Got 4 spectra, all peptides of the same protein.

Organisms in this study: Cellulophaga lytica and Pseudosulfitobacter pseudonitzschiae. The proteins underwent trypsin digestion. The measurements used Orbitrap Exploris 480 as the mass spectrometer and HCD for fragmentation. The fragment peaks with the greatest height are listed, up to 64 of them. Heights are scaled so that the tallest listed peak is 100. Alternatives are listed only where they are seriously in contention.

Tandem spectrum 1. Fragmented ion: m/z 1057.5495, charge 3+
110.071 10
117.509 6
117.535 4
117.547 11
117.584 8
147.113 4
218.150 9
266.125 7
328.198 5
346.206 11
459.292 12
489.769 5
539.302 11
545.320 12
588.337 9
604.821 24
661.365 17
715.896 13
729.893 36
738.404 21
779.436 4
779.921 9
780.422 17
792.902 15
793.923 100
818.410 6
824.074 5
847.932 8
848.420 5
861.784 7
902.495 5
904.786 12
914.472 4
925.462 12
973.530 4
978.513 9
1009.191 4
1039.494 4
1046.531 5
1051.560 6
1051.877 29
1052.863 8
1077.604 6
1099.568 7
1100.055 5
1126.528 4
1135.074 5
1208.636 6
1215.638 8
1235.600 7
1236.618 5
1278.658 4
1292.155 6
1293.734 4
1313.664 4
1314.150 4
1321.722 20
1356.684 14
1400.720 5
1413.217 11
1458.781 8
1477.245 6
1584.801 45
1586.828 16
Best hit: RFIQPHAQVMIHQPSGGAGGQASNIEIQAK
Assignment confidence: 0.99
Peak assignments:
* 110.071 = Imm-H
* 147.113 = y1
* 218.150 = y2
* 266.125 = internal-HQ
* 328.198 = y3-H2O
* 346.206 = y3
* 459.292 = y4
* 489.769 = b8 2+
* 539.302 = b9 2+
* 545.320 = b4
* 588.337 = y5
* 604.821 = b10 2+
* 661.365 = b11 2+
* 729.893 = b12 2+
* 779.436 = b6
* 792.902 = y17 2+
* 793.923 = b13 2+
* 847.932 = y18-H2O 2+
* 848.420 = y18-NH3 2+
* 902.495 = y8
* 914.472 = b16 2+
* 925.462 = y19 2+
* 973.530 = y9
* 1051.877 = parent-NH3 3+
* 1077.604 = b9
* 1135.074 = b22 2+
* 1208.636 = b10
* 1215.638 = y12
* 1292.155 = b25 2+
* 1293.734 = a11
* 1313.664 = y26 2+
* 1321.722 = b11
* 1356.684 = b26 2+
* 1400.720 = y15
* 1413.217 = b27 2+
* 1458.781 = b12
* 1477.245 = b28 2+
* 1584.801 = y17
* 1586.828 = b13

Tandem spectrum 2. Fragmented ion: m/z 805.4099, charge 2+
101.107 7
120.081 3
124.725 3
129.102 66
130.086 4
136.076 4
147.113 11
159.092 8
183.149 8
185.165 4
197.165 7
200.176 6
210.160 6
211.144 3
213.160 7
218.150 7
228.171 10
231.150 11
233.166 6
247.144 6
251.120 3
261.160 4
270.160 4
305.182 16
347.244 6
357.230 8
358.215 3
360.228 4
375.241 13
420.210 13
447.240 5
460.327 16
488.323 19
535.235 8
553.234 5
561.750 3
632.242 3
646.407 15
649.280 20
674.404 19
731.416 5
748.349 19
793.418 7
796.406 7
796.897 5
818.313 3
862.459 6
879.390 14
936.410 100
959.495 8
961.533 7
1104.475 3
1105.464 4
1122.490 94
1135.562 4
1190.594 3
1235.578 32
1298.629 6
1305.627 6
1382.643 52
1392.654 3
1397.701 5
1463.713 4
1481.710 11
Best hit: KVFLWGMVNDDSAK
Assignment confidence: 0.99
Peak assignments:
* 101.107 = a1
* 120.081 = Imm-F
* 129.102 = y1-H2O
* 130.086 = y1-NH3
* 147.113 = y1
* 159.092 = Imm-W
* 200.176 = a2
* 210.160 = b2-H2O
* 211.144 = b2-NH3
* 218.150 = y2
* 228.171 = b2
* 233.166 = internal-FL-CO
* 247.144 = internal-VF
* 261.160 = internal-FL
* 305.182 = y3
* 347.244 = a3
* 357.230 = b3-H2O
* 358.215 = b3-NH3
* 360.228 = internal-VFL
* 375.241 = b3
* 420.210 = y4
* 447.240 = internal-FLW
* 460.327 = a4
* 488.323 = b4
* 535.235 = y5
* 553.234 = y10-NH3 2+
* 561.750 = y10 2+
* 646.407 = a5
* 649.280 = y6
* 674.404 = b5
* 731.416 = b6
* 748.349 = y7
* 796.406 = parent-H2O 2+
* 796.897 = parent-NH3 2+
* 862.459 = b7
* 879.390 = y8
* 936.410 = y9
* 961.533 = b8
* 1104.475 = y10-H2O
* 1105.464 = y10-NH3
* 1122.490 = y10
* 1190.594 = b10
* 1235.578 = y11
* 1305.627 = b11
* 1382.643 = y12
* 1392.654 = b12
* 1463.713 = b13
* 1481.710 = y13

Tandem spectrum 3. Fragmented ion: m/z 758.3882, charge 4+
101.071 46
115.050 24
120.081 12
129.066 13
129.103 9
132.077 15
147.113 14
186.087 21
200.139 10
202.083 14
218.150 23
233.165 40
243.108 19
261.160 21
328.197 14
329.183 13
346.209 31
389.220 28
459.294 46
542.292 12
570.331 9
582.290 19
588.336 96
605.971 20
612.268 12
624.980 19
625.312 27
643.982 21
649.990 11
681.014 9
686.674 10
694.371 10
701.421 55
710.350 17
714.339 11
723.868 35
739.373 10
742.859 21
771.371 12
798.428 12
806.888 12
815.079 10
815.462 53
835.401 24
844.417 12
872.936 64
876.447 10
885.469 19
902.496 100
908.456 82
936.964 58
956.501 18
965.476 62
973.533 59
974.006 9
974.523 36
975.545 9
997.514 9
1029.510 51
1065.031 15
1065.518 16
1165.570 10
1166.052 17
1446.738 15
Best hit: FIQPHAQVM(ox)IHQPSGGAGGQASNIEIQAK
Assignment confidence: 0.98
Peak assignments:
* 101.071 = Imm-Q
* 115.050 = internal-GG
* 120.081 = Imm-F
* 129.066 = internal-GA
* 129.103 = y1-H2O
* 147.113 = y1
* 186.087 = internal-GQ
* 200.139 = y2-H2O
* 202.083 = internal-SN
* 218.150 = y2
* 233.165 = a2
* 243.108 = internal-GGQ
* 261.160 = b2
* 328.197 = y3-H2O
* 329.183 = y3-NH3
* 346.209 = y3
* 389.220 = b3
* 459.294 = y4
* 542.292 = y10-H2O 2+
* 570.331 = y5-H2O
* 582.290 = b16 3+
* 588.336 = y5
* 605.971 = b17 3+
* 624.980 = b18 3+
* 625.312 = b18 3+ 13C
* 643.982 = b19 3+
* 686.674 = b20 3+
* 694.371 = b6
* 701.421 = y6
* 710.350 = b21 3+
* 723.868 = b12 2+
* 739.373 = b22 3+
* 798.428 = y7-NH3
* 815.079 = b24 3+
* 815.462 = y7
* 844.417 = b15 2+
* 872.936 = b16 2+
* 885.469 = y8-NH3
* 902.496 = y8
* 908.456 = b17 2+
* 936.964 = b18 2+
* 956.501 = y9-NH3
* 965.476 = b19 2+
* 973.533 = y9
* 1029.510 = b20 2+
* 1065.031 = b21 2+
* 1165.570 = b23 2+
* 1446.738 = b12

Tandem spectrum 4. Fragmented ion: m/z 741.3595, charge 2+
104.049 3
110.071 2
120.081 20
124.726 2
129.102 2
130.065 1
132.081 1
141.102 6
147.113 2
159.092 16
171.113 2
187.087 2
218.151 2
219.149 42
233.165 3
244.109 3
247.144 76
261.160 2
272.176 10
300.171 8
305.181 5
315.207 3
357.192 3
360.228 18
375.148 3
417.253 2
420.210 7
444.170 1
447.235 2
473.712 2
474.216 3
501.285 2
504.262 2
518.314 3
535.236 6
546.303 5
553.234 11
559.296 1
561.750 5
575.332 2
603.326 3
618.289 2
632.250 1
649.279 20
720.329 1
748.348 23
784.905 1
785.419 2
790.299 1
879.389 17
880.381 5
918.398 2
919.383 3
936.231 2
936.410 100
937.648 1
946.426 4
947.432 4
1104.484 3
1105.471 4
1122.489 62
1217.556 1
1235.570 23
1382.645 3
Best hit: VFLWGMVNDDSAK
Assignment confidence: 0.99
Peak assignments:
* 120.081 = Imm-F
* 129.102 = y1-H2O
* 147.113 = y1
* 159.092 = Imm-W
* 218.151 = y2
* 219.149 = a2
* 233.165 = internal-FL-CO
* 244.109 = internal-WG
* 247.144 = b2
* 261.160 = internal-FL
* 272.176 = internal-LW-CO
* 300.171 = internal-LW
* 305.181 = y3
* 357.192 = internal-LWG
* 360.228 = b3
* 375.148 = internal-WGM
* 420.210 = y4
* 444.170 = internal-VNDD
* 474.216 = internal-WGMV
* 504.262 = internal-FLWG
* 518.314 = a4
* 535.236 = y5
* 546.303 = b4
* 553.234 = y10-NH3 2+
* 561.750 = y10 2+
* 575.332 = a5
* 603.326 = b5
* 618.289 = y11 2+
* 632.250 = y6-NH3
* 649.279 = y6
* 748.348 = y7
* 879.389 = y8
* 918.398 = y9-H2O
* 919.383 = y9-NH3
* 936.410 = y9
* 1104.484 = y10-H2O
* 1105.471 = y10-NH3
* 1122.489 = y10
* 1217.556 = y11-H2O
* 1235.570 = y11
* 1382.645 = y12

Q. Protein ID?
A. ATP-dependent Clp protease proteolytic subunit (clpP, F0RAN7, Cellulophaga lytica).

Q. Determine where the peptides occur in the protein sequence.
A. KVFLWGMVNDDSAK (21-34), VFLWGMVNDDSAK (22-34), RFIQPHAQVMIHQPSGGAGGQASNIEIQAK (103-132), FIQPHAQVMIHQPSGGAGGQASNIEIQAK (104-132).

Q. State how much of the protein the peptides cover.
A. The covered part amounts to 44 of 182 residues (24%).